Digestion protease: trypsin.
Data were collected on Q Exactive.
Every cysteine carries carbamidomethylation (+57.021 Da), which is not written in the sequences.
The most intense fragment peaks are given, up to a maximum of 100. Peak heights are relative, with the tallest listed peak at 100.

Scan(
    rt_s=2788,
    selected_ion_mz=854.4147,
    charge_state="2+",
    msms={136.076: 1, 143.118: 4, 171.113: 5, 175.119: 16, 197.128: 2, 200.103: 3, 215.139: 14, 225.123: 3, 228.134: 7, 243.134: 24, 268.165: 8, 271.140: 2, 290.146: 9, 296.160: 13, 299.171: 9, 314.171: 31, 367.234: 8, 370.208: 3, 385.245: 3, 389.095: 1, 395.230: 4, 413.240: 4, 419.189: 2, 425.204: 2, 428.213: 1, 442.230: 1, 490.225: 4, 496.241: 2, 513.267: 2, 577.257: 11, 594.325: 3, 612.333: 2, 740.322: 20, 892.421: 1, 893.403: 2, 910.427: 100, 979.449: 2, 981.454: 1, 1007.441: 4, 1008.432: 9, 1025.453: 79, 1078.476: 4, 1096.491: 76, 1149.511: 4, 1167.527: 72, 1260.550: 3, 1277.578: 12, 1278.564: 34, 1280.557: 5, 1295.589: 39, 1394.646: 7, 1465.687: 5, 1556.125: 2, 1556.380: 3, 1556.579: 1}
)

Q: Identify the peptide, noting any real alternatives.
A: ELAVQAAN(deam)GIYSAEDR
Est. probability: 0.99
Could also be: n/a

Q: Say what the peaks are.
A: {"175.119": "y1", "290.146": "y2", "419.189": "y3", "490.225": "y4", "577.257": "y5", "740.322": "y6", "910.427": "y8", "1025.453": "y9", "1096.491": "y10", "1167.527": "y11", "1295.589": "y12", "1394.646": "y13", "1465.687": "y14", "243.134": "b2", "314.171": "b3", "413.240": "b4", "612.333": "b6", "892.421": "y8-H2O", "893.403": "y8-NH3", "1007.441": "y9-H2O", "1008.432": "y9-NH3", "1078.476": "y10-H2O", "1149.511": "y11-H2O", "1277.578": "y12-H2O", "1278.564": "y12-NH3", "225.123": "b2-H2O", "296.160": "b3-H2O", "395.230": "b4-H2O", "594.325": "b6-H2O", "215.139": "a2", "385.245": "a4", "143.118": "int. AV-CO", "171.113": "int. AV", "200.103": "int. QA", "228.134": "int. VQ", "271.140": "int. QAA", "299.171": "int. AVQ", "370.208": "int. AVQA", "136.076": "immonium Y"}